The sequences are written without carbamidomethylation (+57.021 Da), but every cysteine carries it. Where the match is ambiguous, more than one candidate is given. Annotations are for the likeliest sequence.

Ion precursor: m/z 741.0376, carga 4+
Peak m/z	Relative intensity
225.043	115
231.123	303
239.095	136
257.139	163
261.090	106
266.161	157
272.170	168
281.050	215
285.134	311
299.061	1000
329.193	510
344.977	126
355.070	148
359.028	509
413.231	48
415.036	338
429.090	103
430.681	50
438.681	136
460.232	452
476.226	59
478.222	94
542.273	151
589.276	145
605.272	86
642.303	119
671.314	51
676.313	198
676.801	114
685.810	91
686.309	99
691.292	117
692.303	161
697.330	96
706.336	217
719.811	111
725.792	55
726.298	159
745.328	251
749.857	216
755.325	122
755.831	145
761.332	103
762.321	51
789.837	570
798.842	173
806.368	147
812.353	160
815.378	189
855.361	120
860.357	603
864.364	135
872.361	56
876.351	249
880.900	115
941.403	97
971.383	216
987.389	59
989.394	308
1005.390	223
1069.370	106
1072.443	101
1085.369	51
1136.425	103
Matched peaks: 272.170 -> y2 +PR | 329.193 -> y3 +G | 460.232 -> y4 +M | 589.276 -> y5 +E | 676.313 -> y6 +S | 266.161 -> b2 +KH | 413.231 -> b3 +F | 542.273 -> b4 +E | 691.292 -> b12^2 | 719.811 -> b13^2 +G | 755.325 -> b14^2 +A | 798.842 -> b15^2 +S | 864.364 -> b16^2 +M | 745.328 -> y7-H3PO4 | 860.357 -> y8-H3PO4 | 430.681 -> y8-H3PO4^2 | 989.394 -> y9-H3PO4 | 1069.370 -> y9-H2O | 1136.425 -> y10-H3PO4 | 642.303 -> b12-H3PO4^2 | 706.336 -> b14-H3PO4^2 | 749.857 -> b15-H3PO4^2 | 789.837 -> b15-H2O^2 | 815.378 -> b16-H3PO4^2 | 855.361 -> b16-H2O^2 | 257.139 -> internal HF-CO | 261.090 -> internal EM | 285.134 -> internal HF | 755.831 -> b14^2+i
Best hit: KHFESTGRAS[+79.9663]AEGASMM[+15.9949]EDS[+79.9663]SEMGPR (about even); else KHFES[+79.9663]TGRASAEGASMM[+15.9949]EDS[+79.9663]SEMGPR (less likely); else KHFEST[+79.9663]GRASAEGASMM[+15.9949]EDS[+79.9663]SEMGPR (less likely); else KHFES[+79.9663]TGRASAEGASMMEDS[+79.9663]SEM[+15.9949]GPR (less likely)
Positional isomers that this scan does not fully resolve.

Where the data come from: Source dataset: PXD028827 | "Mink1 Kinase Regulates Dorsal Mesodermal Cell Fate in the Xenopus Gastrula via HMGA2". The sample analysed here came from Xenopus tropicalis. Conditions of this sample: material: whole embryo lysate, soluble fraction; genotype: mink1 crispant; treatment: Cas9 with mink1 sgRNA injection; time: stage 11.5. Acquired on LTQ Orbitrap Elite.